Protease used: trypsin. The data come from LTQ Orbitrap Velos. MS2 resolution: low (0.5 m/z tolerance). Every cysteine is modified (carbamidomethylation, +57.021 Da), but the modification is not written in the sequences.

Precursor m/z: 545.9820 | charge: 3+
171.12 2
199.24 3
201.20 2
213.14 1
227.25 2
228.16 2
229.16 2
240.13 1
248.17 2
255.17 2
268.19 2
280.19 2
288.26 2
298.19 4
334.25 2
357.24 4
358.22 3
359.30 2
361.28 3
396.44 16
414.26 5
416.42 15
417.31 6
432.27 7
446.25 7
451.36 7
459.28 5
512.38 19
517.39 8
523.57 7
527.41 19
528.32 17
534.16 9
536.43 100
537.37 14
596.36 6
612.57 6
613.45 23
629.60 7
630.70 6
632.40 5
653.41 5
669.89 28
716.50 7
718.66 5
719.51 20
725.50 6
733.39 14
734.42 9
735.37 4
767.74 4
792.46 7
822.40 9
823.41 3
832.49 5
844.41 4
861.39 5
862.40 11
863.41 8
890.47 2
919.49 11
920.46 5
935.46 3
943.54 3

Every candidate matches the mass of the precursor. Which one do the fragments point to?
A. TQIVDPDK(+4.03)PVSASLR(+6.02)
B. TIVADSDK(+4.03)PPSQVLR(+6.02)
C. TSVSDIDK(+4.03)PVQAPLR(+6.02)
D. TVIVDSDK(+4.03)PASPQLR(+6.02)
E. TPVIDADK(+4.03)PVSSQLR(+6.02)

Choose E, TPVIDADK(+4.03)PVSSQLR(+6.02). How many b and y ions does each candidate match? 3 for A, 2 for B, 5 for C, 6 for D and 11 for E.

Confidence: secure, 99%
Fragment annotation: 669.89 = y(12)^2 | 613.45 = y(11)^2 | 719.51 = y(13)^2 or b(14)-H2O^2 | 792.46 = y(7) | 596.36 = y(5) | 298.19 = b(3) | 844.41 = b(8) | 199.24 = b(2) | 171.12 = a(2)